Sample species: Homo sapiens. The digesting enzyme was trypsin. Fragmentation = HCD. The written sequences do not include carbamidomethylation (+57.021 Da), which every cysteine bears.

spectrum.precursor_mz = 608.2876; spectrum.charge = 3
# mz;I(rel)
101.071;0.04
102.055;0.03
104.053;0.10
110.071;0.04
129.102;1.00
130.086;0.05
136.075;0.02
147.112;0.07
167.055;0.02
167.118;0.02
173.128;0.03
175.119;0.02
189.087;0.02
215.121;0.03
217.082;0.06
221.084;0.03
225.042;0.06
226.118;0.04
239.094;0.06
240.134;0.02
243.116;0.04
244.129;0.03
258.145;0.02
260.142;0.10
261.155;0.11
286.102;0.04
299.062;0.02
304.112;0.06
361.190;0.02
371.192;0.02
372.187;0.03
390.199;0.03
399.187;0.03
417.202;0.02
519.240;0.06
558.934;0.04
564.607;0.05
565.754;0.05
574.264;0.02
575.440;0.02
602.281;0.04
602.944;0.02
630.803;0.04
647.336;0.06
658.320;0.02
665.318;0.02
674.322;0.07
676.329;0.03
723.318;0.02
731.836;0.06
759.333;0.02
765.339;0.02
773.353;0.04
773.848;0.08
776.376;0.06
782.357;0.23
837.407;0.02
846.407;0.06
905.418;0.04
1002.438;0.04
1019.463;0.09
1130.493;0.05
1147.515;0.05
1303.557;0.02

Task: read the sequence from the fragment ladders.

The precursor, m/z 608.2876 with charge state 3+, has neutral mass 1821.841 Da.

y series read C-terminus first; origin at water plus a proton (19.018):
y1 147.112: +128.094 = K
y2 261.155: +114.043 = N
y3 390.199: +129.044 = E
y4 519.240: +129.041 = E
y5 647.336: +128.096 = K
y6 776.376: +129.040 = E
y7 905.418: +129.042 = E
y8 1019.463: +114.045 = N
y9 1147.515: +128.052 = Q
Final y -> MH+: 675.33 = residues not identified by this step

b series, N-terminal end first, starting from the mass of a proton (1.007):
b2 260.142: +259.135 = possibly K + M
b3 361.190: +101.048 = T
b? 676.329: +315.139 = possibly E + W

Reading, N- to C-terminus: {259.135}T{315.139}QNEEKEENK (unresolved stretches are given as masses).

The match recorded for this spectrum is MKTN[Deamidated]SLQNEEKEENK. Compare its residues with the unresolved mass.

259.135 = MK (calculated 259.135)
315.139 = N[Deamidated]SL (calculated 315.143)
The whole peptide comes to 1821.841 Da, against 1821.841 measured.

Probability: 99%
Peaks accounted for: 129.102 -> y1-H2O; 782.357 -> y13++; 261.155 -> y2; 104.053 -> immonium M; 260.142 -> b2; 1019.463 -> y8; 773.848 -> y13-NH3++; 147.112 -> y1; 674.322 -> y11++; 217.082 -> TN[Deamidated] internal; 776.376 -> y6; 846.407 -> y14++; 304.112 -> TN[Deamidated]S internal; 731.836 -> y12++; 519.240 -> y4; 647.336 -> y5; 130.086 -> y1-NH3; 1130.493 -> y9-NH3; 564.607 -> y14+++; 1147.515 -> y9; 565.754 -> y9-NH3++; 286.102 -> TN[Deamidated]S-H2O internal; 101.071 -> immonium Q; 630.803 -> y10++; 905.418 -> y7; 1002.438 -> y8-NH3; 602.281 -> precursor-H2O+++; 243.116 -> b2-NH3; 390.199 -> y3; 372.187 -> y3-H2O; 244.129 -> y2-NH3; 102.055 -> immonium E; 676.329 -> b6; 574.264 -> y9++; 837.407 -> y14-H2O++; 665.318 -> y11-H2O++; 361.190 -> b3; 240.134 -> EK-H2O internal; 189.087 -> TN[Deamidated]-CO internal; 258.145 -> EK internal; 723.318 -> y12-NH3++; 658.320 -> b6-H2O